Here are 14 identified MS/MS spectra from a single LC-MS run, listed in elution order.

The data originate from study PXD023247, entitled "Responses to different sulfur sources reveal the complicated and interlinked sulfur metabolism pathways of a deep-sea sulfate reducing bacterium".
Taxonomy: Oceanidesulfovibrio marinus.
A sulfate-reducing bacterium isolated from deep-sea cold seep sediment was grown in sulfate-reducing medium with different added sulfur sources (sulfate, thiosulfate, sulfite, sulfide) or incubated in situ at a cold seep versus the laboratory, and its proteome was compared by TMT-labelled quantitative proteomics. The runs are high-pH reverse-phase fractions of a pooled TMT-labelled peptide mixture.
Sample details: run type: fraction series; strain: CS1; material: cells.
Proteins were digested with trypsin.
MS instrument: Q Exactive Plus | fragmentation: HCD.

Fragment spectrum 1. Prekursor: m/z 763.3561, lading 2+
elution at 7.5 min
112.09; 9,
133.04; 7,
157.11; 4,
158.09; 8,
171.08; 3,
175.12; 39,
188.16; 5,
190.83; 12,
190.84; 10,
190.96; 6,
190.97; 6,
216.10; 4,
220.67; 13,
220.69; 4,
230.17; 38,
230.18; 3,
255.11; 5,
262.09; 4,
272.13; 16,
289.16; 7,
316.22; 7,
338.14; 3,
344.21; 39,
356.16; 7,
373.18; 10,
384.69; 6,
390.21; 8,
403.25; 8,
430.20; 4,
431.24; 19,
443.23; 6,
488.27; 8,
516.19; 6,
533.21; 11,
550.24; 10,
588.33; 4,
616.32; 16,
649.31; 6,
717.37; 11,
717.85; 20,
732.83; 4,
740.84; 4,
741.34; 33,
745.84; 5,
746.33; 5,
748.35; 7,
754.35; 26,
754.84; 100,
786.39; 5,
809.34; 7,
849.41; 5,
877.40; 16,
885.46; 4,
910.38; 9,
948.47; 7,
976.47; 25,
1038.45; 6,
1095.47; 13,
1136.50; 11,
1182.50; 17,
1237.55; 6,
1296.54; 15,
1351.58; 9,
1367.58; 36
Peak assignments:
175.12 y1
289.16 y2
390.21 y3
550.24 y4
649.31 y5
809.34 y6
910.38 y7
1038.45 y8
1095.47 y9
1182.50 y10
344.21 b1
431.24 b2
488.27 b3
616.32 b4
717.37 b5
877.40 b6
976.47 b7
1136.50 b8
1237.55 b9
1351.58 b10
157.11 y1-H2O
158.09 y1-NH3
272.13 y2-NH3
373.18 y3-NH3
533.21 y4-NH3
316.22 a1
403.25 a2
588.33 a4
849.41 a6
948.47 a7
754.35 precursor-H2O^2
754.84 precursor-NH3^2
216.10 int. TN
262.09 int. TC[Carbamidomethyl]
112.09 imm(R-NH3)
133.04 imm(C(cam))
230.17 intact tag
Leading candidate: [TMT6plex]-NSGQTC[Carbamidomethyl]VC[Carbamidomethyl]TNR
Estimated confidence: very high, 99%

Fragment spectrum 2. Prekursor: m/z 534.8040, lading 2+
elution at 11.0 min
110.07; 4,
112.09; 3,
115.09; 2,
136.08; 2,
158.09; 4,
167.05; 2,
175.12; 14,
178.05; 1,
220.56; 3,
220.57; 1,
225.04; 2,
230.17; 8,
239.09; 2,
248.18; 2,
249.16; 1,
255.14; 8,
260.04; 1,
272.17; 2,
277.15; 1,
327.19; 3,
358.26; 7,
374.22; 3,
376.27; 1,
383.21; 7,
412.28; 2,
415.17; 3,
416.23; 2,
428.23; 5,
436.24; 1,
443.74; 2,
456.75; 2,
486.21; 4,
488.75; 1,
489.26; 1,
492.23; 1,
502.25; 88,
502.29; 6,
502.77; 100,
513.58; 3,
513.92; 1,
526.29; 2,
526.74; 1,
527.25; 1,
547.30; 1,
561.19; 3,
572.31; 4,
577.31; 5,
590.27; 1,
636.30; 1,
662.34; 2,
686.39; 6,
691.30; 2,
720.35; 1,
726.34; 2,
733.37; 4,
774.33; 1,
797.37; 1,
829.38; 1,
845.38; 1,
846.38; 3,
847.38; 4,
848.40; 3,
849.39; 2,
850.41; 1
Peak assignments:
175.12 y1
383.21 y3
726.34 y6
686.39 b4
158.09 y1-NH3
526.29 precursor-NH3^2
110.07 imm(H)
112.09 imm(R-NH3)
230.17 intact tag
Leading candidate: [TMT6plex]-LVEDHAR
Estimated confidence: high, 90%

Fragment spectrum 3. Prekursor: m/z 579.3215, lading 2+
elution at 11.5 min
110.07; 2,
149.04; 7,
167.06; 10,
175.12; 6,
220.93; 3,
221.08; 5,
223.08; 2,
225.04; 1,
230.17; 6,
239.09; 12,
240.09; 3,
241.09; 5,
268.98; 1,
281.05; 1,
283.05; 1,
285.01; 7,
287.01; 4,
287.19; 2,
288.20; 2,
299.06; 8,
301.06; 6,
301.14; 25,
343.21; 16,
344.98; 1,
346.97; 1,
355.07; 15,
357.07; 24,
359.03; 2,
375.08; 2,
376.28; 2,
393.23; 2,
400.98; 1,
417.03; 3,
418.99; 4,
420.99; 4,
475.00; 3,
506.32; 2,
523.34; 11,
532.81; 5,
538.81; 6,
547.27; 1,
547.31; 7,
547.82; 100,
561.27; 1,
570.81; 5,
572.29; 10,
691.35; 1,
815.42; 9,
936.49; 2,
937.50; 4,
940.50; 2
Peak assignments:
175.12 y1
343.21 y3
393.23 b1
506.32 b2
815.42 b5
570.81 precursor-NH3^2
110.07 imm(H)
230.17 intact tag
Leading candidate: [TMT6plex]-YLHGDPAR
Estimated confidence: high, 90%

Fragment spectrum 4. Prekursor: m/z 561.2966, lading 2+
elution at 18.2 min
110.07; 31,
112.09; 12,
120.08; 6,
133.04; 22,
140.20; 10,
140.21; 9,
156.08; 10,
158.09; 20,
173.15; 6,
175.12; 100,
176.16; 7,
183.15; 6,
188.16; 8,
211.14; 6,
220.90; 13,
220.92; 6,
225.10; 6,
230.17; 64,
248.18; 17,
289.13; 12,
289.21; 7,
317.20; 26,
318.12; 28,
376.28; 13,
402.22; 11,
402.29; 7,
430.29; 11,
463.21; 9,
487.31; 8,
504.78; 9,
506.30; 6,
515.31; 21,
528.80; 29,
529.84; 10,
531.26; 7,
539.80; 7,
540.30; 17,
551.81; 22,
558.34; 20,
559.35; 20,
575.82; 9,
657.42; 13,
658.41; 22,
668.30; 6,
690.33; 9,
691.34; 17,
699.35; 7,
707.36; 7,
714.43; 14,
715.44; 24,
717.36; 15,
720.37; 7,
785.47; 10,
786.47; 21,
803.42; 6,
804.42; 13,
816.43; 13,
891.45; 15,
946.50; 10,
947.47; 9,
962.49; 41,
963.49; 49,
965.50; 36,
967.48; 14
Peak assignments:
175.12 y1
720.37 y6
402.22 b2
531.26 b3
717.36 b5
816.43 b6
947.47 b7
158.09 y1-NH3
289.13 y2-NH3
699.35 b5-H2O
112.09 imm(R-NH3)
230.17 intact tag
Leading candidate: [TMT6plex]-GDEVSVMR
Estimated confidence: very high, 98%
Probably co-isolated: [TMT6plex]-SLGAVGAC[Carbamidomethyl]R, charge 2, m/z 560.31; its peaks: b2 430.29, y4 463.21, b3 487.31, b4 558.34, b5 657.42, y7 690.33, b6 714.43, b7 785.47, y8 803.42

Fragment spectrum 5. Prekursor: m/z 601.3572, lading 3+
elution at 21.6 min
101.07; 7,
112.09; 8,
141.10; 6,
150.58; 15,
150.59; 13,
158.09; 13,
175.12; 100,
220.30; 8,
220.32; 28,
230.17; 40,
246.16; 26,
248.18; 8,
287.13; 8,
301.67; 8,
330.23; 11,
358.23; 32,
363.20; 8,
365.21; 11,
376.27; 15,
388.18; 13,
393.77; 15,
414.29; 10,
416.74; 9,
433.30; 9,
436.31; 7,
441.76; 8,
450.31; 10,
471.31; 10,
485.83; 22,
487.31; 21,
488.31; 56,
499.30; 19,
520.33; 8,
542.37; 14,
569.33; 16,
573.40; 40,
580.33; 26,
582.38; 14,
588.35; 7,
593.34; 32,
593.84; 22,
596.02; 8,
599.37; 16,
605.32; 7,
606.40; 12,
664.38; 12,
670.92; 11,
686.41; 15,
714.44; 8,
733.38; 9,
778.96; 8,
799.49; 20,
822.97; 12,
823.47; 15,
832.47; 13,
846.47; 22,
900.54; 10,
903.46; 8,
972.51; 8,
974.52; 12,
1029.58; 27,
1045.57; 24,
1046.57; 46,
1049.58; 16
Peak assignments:
175.12 y1
246.16 y2
903.46 y8
393.77 b3^2
450.31 b4^2
485.83 b5^2
542.37 b6^2
606.40 b7^2
670.92 b8^2
714.44 b9^2
778.96 b10^2
158.09 y1-NH3
287.13 y5-H2O^2
101.07 imm(Q)
112.09 imm(R-NH3)
230.17 intact tag
Leading candidate: [TMT6plex]-K[TMT6plex]AQIALQESEAR
Estimated confidence: very high, 99%
Probably co-isolated: [TMT6plex]-IAPAM[Oxidation]DQPAGSSGK[TMT6plex], charge 3, m/z 602.00; its peaks: y1 376.27, b2 414.29, y2 433.30, y3 520.33, b4 582.38, y5 664.38, y7 832.47, b7 972.51

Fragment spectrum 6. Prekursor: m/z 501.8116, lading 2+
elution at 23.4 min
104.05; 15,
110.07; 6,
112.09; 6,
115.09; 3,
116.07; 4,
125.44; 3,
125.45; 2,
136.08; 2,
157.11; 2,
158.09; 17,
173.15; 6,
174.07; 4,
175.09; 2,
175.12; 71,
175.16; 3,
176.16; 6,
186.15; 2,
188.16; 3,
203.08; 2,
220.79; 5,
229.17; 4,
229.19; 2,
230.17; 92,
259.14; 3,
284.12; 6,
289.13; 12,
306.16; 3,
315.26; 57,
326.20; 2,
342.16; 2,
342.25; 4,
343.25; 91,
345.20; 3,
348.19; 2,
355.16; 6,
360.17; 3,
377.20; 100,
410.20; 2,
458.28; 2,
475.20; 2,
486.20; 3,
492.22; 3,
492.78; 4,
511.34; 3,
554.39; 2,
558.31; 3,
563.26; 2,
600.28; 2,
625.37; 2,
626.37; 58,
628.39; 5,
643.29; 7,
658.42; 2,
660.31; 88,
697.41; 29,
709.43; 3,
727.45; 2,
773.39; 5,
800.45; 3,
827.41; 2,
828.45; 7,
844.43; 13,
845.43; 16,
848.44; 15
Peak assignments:
175.12 y1
658.42 y6
345.20 b1
458.28 b2
628.39 b4
727.45 b5
157.11 y1-H2O
158.09 y1-NH3
259.14 y2-NH3
112.09 imm(R-NH3)
230.17 intact tag
Leading candidate: [TMT6plex]-DIVAVTR
Estimated confidence: high, 90%

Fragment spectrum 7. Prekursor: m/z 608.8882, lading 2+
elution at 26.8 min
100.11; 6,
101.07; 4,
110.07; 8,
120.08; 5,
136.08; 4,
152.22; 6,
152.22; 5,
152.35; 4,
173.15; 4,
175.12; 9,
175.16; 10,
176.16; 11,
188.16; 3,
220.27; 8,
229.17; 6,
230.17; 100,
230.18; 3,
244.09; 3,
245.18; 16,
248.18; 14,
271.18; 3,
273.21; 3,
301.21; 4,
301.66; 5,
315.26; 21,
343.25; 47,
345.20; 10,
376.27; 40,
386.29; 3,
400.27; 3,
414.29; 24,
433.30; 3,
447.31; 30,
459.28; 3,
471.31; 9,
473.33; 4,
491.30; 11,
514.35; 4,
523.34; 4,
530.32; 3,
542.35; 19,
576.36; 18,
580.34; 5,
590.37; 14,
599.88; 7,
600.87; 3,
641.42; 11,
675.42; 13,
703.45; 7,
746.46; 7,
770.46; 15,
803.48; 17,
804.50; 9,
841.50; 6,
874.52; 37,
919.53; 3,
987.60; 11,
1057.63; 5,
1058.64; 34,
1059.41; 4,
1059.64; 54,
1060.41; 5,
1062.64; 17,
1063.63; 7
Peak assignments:
376.27 y1
447.31 y2
576.36 y3
675.42 y4
746.46 y5
803.48 y6
874.52 y7
343.25 b1
414.29 b2
471.31 b3
542.35 b4
641.42 b5
770.46 b6
841.50 b7
315.26 a1
386.29 a2
514.35 a4
599.88 precursor-H2O^2
230.17 intact tag
Leading candidate: [TMT6plex]-LAGAVEAK[TMT6plex]
Estimated confidence: very high, 99%

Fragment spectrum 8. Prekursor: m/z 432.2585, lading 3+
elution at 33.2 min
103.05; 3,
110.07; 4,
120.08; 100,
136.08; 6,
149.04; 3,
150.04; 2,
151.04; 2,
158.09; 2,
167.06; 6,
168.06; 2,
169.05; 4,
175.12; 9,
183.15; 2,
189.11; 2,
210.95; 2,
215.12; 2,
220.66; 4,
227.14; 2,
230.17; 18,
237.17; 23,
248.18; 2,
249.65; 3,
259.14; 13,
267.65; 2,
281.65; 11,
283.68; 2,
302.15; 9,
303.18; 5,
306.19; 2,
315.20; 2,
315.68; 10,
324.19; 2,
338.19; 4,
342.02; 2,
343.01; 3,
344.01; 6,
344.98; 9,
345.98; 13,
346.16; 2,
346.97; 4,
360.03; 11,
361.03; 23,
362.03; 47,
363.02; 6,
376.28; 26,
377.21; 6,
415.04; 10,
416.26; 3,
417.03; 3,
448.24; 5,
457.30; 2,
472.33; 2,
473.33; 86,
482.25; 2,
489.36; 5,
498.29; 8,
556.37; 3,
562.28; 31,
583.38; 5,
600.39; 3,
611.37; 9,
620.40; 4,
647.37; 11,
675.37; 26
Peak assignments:
376.28 y1
473.33 y2
237.17 y2^2
620.40 y3
377.21 b1
448.24 b2
562.28 b3
675.37 b4
498.29 b3-CH4SO
611.37 b4-CH4SO
647.37 a4
120.08 imm(F)
230.17 intact tag
Leading candidate: [TMT6plex]-M[Oxidation]ANIFPK[TMT6plex]
Estimated confidence: very high, 99%

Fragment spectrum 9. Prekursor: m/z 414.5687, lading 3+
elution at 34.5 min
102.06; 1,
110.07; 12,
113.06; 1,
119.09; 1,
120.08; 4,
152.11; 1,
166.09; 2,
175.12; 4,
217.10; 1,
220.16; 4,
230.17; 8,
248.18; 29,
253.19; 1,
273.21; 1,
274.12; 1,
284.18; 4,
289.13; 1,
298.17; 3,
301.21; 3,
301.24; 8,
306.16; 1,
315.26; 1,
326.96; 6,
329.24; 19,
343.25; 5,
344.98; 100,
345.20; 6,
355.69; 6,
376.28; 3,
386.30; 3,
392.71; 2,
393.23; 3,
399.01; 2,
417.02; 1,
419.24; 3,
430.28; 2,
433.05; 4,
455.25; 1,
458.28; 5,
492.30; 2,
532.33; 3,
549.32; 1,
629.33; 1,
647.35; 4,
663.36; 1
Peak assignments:
175.12 y1
306.16 y2
419.24 y3
532.33 y4
647.35 y5
392.71 y6^2
345.20 b1
458.28 b2
298.17 b3^2
355.69 b4^2
289.13 y2-NH3
430.28 a2
110.07 imm(H)
230.17 intact tag
Leading candidate: [TMT6plex]-DLHDLIMR
Estimated confidence: very high, 99%

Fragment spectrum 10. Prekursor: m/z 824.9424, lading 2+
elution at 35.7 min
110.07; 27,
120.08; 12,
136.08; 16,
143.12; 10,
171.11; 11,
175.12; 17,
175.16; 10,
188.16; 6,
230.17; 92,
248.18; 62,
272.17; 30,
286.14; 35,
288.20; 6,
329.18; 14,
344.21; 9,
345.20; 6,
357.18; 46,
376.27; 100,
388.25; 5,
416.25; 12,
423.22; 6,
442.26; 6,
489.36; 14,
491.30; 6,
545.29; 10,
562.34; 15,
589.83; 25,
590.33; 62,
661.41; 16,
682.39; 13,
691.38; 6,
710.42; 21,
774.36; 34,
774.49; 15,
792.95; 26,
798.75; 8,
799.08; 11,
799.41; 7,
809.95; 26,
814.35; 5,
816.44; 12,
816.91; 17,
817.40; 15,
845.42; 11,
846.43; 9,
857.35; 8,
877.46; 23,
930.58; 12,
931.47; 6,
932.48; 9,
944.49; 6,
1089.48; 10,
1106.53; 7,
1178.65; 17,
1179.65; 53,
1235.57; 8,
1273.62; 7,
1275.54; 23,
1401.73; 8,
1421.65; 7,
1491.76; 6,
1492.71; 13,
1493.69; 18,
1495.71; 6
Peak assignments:
376.27 y1
491.30 y2
344.21 b1
1273.62 b8
816.44 precursor-NH3^2
120.08 imm(F)
136.08 imm(Y)
230.17 intact tag
Leading candidate: [TMT6plex]-NFTQQYFDK[TMT6plex]
Estimated confidence: high, 90%

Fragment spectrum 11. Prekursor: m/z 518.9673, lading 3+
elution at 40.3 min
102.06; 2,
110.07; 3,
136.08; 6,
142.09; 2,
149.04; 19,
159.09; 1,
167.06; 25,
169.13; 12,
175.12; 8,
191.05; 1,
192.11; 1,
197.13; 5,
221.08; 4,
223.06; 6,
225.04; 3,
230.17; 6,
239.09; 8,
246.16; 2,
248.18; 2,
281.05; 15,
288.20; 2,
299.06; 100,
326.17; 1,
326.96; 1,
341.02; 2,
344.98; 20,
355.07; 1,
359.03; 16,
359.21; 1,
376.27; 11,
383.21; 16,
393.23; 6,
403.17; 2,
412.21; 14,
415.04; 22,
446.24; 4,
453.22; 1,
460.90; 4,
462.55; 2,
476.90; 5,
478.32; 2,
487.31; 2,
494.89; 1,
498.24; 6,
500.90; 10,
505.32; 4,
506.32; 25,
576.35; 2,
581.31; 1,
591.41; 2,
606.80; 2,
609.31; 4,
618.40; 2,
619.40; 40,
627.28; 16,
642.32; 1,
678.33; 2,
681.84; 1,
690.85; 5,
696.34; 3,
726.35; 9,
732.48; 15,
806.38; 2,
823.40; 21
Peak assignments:
175.12 y1
246.16 y2
383.21 y3
192.11 y3^2
498.24 y4
627.28 y5
726.35 y6
823.40 y7
412.21 y7^2
393.23 b1
506.32 b2
619.40 b3
732.48 b4
806.38 y7-NH3
478.32 a2
591.41 a3
326.17 int. PVE
102.06 imm(E)
110.07 imm(H)
136.08 imm(Y)
230.17 intact tag
Leading candidate: [TMT6plex]-YLLLPVEDHAR
Estimated confidence: very high, 99%

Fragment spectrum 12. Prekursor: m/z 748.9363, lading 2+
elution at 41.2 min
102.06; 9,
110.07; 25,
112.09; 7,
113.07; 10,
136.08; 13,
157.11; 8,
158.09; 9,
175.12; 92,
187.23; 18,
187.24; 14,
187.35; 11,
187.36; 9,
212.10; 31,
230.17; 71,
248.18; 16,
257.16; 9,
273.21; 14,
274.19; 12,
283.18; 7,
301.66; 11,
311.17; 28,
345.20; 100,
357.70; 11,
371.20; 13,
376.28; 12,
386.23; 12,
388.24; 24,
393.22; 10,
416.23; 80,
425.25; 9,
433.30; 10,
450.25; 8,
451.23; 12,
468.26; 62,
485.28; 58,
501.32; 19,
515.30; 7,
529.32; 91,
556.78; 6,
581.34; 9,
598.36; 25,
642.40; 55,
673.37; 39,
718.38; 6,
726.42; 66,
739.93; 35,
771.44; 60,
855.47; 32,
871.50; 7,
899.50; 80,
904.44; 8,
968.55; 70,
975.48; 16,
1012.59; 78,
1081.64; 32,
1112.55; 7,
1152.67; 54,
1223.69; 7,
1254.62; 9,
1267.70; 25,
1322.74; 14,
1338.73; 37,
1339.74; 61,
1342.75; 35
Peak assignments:
175.12 y1
274.19 y2
485.28 y4
598.36 y5
726.42 y6
855.47 y7
968.55 y8
1081.64 y9
1152.67 y10
345.20 b1
416.23 b2
529.32 b3
642.40 b4
771.44 b5
899.50 b6
1012.59 b7
1223.69 b9
1322.74 b10
157.11 y1-H2O
158.09 y1-NH3
257.16 y2-NH3
371.20 y3-NH3
468.26 y4-NH3
581.34 y5-NH3
388.24 a2
501.32 a3
871.50 a6
739.93 precursor-H2O^2
212.10 int. PN
311.17 int. PNV
102.06 imm(E)
112.09 imm(R-NH3)
230.17 intact tag
Leading candidate: [TMT6plex]-DAILEQLPNVR
Estimated confidence: very high, 99%

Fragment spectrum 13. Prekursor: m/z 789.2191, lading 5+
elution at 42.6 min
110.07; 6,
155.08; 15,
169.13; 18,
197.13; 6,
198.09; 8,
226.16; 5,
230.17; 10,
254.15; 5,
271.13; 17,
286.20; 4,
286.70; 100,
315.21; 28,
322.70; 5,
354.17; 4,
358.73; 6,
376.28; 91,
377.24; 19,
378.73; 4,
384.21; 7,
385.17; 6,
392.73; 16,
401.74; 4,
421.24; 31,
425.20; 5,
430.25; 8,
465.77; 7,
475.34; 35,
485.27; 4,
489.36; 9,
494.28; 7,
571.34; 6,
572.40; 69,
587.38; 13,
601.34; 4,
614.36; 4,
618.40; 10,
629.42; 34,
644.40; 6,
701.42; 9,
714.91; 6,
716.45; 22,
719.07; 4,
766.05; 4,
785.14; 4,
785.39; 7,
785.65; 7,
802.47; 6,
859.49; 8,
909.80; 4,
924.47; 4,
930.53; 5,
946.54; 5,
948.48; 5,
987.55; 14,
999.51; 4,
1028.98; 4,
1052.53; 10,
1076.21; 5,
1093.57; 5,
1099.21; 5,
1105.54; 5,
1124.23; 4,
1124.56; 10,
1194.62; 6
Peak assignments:
376.28 y1
475.34 y2
572.40 y3
286.70 y3^2
629.42 y4
315.21 y4^2
716.45 y5
358.73 y5^2
785.39 y13^2
377.24 b1
587.38 b3
644.40 b4
701.42 b5
802.47 b6
859.49 b7
930.53 b8
987.55 b9
924.47 b24^3
1052.53 b28^3
1076.21 b29^3
1124.23 b31^3
155.08 int. GP
169.13 int. PV-CO
197.13 int. PV
254.15 int. GPV
385.17 int. PATD
110.07 imm(H)
230.17 intact tag
1124.56 b31^3 iso1
Leading candidate: [TMT6plex]-FPIGGTGAGITNIVHTQGWVHC[Carbamidomethyl]HTPATDASGPVK[TMT6plex]
Estimated confidence: high, 90%

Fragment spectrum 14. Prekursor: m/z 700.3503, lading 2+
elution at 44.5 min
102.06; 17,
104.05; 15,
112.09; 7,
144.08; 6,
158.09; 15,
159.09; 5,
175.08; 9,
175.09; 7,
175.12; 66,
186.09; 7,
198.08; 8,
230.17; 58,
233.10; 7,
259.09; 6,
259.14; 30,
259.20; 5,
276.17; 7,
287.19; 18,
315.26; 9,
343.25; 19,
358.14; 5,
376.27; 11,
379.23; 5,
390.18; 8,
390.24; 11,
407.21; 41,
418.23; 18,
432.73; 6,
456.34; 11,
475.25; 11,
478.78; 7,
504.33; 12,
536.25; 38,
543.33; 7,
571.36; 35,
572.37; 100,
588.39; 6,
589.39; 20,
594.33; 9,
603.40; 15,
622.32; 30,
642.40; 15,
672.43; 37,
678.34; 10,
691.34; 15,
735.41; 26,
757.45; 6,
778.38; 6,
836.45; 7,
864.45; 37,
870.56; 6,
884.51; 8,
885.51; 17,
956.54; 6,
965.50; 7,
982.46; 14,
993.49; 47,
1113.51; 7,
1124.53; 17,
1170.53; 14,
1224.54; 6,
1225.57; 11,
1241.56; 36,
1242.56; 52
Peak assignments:
175.12 y1
276.17 y2
407.21 y3
536.25 y4
778.38 y6
982.46 y8
1113.51 y9
287.19 b1
418.23 b2
475.25 b3
622.32 b4
735.41 b5
864.45 b6
993.49 b7
1124.53 b8
158.09 y1-NH3
259.14 y2-NH3
390.18 y3-NH3
259.20 a1
390.24 a2
594.33 a4
836.45 a6
965.50 a7
691.34 precursor-H2O^2
233.10 int. MT
259.09 int. EE
102.06 imm(E)
104.05 imm(M)
112.09 imm(R-NH3)
230.17 intact tag
Leading candidate: [TMT6plex]-GMGFLEEMTR
Estimated confidence: very high, 99%
Probably co-isolated: [TMT6plex]-EAIVWATNNPGIVQK[TMT6plex], charge 3, m/z 700.07; its peaks: y1 376.27, y2 504.33, b3 543.33, y3 603.40, b4 642.40, y6 870.56